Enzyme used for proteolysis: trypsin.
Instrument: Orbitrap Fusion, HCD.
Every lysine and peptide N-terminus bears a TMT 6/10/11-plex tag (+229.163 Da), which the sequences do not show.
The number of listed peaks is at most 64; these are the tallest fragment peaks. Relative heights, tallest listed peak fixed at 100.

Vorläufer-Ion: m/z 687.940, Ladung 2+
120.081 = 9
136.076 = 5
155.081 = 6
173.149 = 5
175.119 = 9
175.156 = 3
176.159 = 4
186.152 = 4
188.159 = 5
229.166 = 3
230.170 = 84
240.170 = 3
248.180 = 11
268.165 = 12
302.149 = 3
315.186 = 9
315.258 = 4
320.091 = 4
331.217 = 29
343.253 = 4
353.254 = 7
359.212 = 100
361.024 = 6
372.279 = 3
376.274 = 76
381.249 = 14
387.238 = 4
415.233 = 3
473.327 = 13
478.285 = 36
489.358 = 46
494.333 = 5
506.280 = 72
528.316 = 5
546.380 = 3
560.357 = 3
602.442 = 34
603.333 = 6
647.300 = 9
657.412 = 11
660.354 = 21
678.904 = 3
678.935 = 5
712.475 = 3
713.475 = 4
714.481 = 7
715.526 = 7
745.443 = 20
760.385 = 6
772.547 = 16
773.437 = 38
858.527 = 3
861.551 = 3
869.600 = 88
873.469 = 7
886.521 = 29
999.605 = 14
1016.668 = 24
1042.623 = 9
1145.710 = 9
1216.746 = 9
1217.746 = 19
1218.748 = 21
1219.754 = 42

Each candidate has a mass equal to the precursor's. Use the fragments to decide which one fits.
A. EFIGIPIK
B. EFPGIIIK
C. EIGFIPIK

B fits best. Looking at matched b and y ions, we get 8 for A, 14 for B and 6 for C.

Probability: 99%
Peak labels: 120.081 = imm(F); 155.081 = PG internal; 230.170 = tag ion; 268.165 = PGI internal; 302.149 = FPG internal; 331.217 = a1; 359.212 = b1; 376.274 = y1; 381.249 = PGII internal; 415.233 = FPGI internal; 478.285 = a2; 489.358 = y2; 494.333 = PGIII internal; 506.280 = b2; 602.442 = y3; 603.333 = b3; 660.354 = b4; 678.935 = p-18(2+); 715.526 = y4; 745.443 = a5; 772.547 = y5; 773.437 = b5; 858.527 = a6; 869.600 = y6; 886.521 = b6; 999.605 = b7; 1016.668 = y7